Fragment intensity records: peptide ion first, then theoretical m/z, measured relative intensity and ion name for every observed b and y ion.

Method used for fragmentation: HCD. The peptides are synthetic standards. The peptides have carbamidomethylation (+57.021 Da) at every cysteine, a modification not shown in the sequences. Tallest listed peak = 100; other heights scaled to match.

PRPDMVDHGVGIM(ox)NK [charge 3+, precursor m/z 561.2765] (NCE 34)
- 147.113=87 (y1)
- 254.161=27 (b2)
- 261.156=14 (y2)
- 406.192=11 (b7^2+)
- 408.191=9 (y3)
- 466.241=44 (b4)
- 474.721=28 (b8^2+)
- 503.232=97 (b9^2+)
- 543.274=35 (y10^2+)
- 552.766=34 (b10^2+)
- 578.297=23 (y5)
- 581.277=74 (b11^2+)
- 597.281=13 (b5)
- 637.819=23 (b12^2+)
- 711.337=12 (b13^2+)
- 734.387=27 (y7)
- 811.377=100 (b7)

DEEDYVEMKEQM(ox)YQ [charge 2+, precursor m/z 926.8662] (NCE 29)
- 147.076=61 (y1)
- 245.077=100 (b2)
- 310.140=74 (y2)
- 374.119=38 (b3)
- 457.175=9 (y3)
- 489.146=78 (b4)
- 585.234=7 (y4)
- 652.210=49 (b5)
- 740.310=9 (y11^2+)
- 751.278=26 (b6)
- 772.300=13 (b12^2+)
- 842.371=33 (y6)
- 880.321=15 (b7)
- 973.412=36 (y7)
- 1102.454=62 (y8)
- 1201.523=33 (y9)

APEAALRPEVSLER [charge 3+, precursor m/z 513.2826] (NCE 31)
- 169.097=9 (b2)
- 175.119=6 (y1)
- 298.140=7 (b3)
- 304.162=1 (y2)
- 355.203=1 (b7^2+)
- 369.177=2 (b4)
- 415.224=1 (y7^2+)
- 417.246=1 (y3)
- 493.275=4 (y8^2+)
- 504.278=3 (y4)
- 549.817=9 (y9^2+)
- 585.336=23 (y10^2+)
- 603.346=3 (y5)
- 620.854=81 (y11^2+)
- 685.375=100 (y12^2+)
- 732.389=1 (y6)
- 733.902=16 (y13^2+)
- 829.441=8 (y7)

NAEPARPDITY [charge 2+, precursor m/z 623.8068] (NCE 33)
- 182.081=17 (y1)
- 186.087=32 (b2)
- 283.129=13 (y2)
- 315.130=26 (b3)
- 426.204=1 (b8^2+)
- 466.745=3 (y8^2+)
- 533.270=1 (b10^2+)
- 608.293=2 (y5)
- 639.321=3 (b6)
- 764.394=2 (y6)
- 835.431=3 (y7)
- 851.401=16 (b8)
- 932.484=100 (y8)
- 964.485=7 (b9)
- 1061.526=12 (y9)
- 1065.532=3 (b10)
- 1132.563=1 (y10)

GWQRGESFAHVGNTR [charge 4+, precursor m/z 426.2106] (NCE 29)
- 175.119=7 (y1)
- 244.108=28 (b2)
- 264.638=1 (b4^2+)
- 276.167=1 (y2)
- 330.170=1 (y9^3+)
- 342.183=44 (y6^2+)
- 373.184=1 (y10^3+)
- 377.701=10 (y7^2+)
- 390.210=4 (y3)
- 438.211=7 (b12^3+)
- 444.225=12 (y12^3+)
- 447.231=100 (y4)
- 486.911=99 (y13^3+)
- 494.752=14 (y9^2+)
- 528.268=1 (b4)
- 546.299=84 (y5)
- 548.938=2 (y14^3+)
- 559.273=5 (y10^2+)
- 587.784=5 (y11^2+)
- 683.358=22 (y6)
- 754.395=8 (y7)
- 1019.469=1 (b9)